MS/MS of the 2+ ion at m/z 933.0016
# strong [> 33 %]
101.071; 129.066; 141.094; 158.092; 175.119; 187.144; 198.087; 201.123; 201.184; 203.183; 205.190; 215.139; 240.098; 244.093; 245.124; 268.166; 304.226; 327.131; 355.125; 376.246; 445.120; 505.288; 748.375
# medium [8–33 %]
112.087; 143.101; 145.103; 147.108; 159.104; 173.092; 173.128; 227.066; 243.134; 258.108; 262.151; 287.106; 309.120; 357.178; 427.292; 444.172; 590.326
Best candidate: (+304.21)-AEQDIATLEQSISR
Reliability: 90%
Mods: an iTRAQ 8-plex tag on the N-terminus | Molecular formula: C71[13C]7H133N22[15N]O29 | Calculated monoisotopic mass: 1863.9845 Da | Matched intensity: 30% | Cleavages seen: 6 of 13 | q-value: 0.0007 | From protein: Leucine-rich repeat flightless-interacting protein 2 (Lrrfip2, Q4V7E8) | Position in protein: 356-369 | Neutral mass: 1863.989 Da | Residues the ladder does not order: Q3-D4, I5-E9, Q10-I12
Peak annotations:
101.071 imm. Q
112.087 imm. R-NH3
158.092 y1-NH3
175.119 y1
245.124 y2-NH3
262.151 y2
357.178 QDI internal
376.246 b1
505.288 b2
590.326 y5
748.375 b4

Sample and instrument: Species of origin: Rattus rattus. Conditions of this sample: material: INS-1E insulinoma cells; strain: INS-1E. Proteins were digested with trypsin. Fragmentation: HCD; instrument: LTQ Orbitrap Velos.